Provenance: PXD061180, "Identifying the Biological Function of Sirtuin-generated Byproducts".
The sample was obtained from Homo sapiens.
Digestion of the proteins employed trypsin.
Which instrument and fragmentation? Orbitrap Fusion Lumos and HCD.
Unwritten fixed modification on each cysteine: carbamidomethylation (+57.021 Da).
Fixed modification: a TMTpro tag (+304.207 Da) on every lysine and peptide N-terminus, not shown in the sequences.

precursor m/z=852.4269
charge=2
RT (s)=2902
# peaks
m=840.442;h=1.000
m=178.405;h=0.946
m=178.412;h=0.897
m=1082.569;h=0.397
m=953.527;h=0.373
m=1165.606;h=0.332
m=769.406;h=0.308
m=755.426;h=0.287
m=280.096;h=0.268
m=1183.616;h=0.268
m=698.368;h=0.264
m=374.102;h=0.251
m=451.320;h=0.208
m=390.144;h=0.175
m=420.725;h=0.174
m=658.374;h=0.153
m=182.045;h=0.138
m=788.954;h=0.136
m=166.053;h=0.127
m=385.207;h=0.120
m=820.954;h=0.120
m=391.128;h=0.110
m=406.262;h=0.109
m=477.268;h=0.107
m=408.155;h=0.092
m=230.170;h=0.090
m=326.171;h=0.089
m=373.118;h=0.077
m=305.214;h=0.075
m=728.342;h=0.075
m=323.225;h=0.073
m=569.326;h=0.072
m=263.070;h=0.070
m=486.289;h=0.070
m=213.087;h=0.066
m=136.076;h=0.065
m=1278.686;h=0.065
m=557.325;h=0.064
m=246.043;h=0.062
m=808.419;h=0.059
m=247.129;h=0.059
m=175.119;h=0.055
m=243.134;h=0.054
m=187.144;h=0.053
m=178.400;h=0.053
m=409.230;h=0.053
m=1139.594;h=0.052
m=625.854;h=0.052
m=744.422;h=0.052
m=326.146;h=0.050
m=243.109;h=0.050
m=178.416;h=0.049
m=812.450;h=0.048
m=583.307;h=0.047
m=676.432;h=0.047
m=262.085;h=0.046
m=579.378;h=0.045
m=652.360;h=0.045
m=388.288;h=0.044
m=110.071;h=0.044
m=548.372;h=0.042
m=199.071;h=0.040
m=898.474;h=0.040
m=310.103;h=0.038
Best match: TYEAALETIQNM(ox)
Confidence: confident
Modified residues: oxidation on M12
Calculated monoisotopic mass: 1702.8408 Da
Precursor error: -0.9 ppm
Explained intensity: 47%
Bond coverage: 11 of 11
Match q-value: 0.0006
Species: Homo sapiens
Labelled peaks:
imm. Y	136.08
y1	166.05
internal QN	243.11
internal LE	243.13
y2-18	262.09
y2-17	263.07
y2	280.10
intact tag	305.21
internal EAAL	385.21
y3-18	390.14
y3-17	391.13
b1	406.26
y3	408.16
b2	569.33
b3	698.37
b4	769.41
a5	812.45
b5	840.44
b6	953.53
b7	1082.57
b8-18	1165.61
b8	1183.62
b9-18	1278.69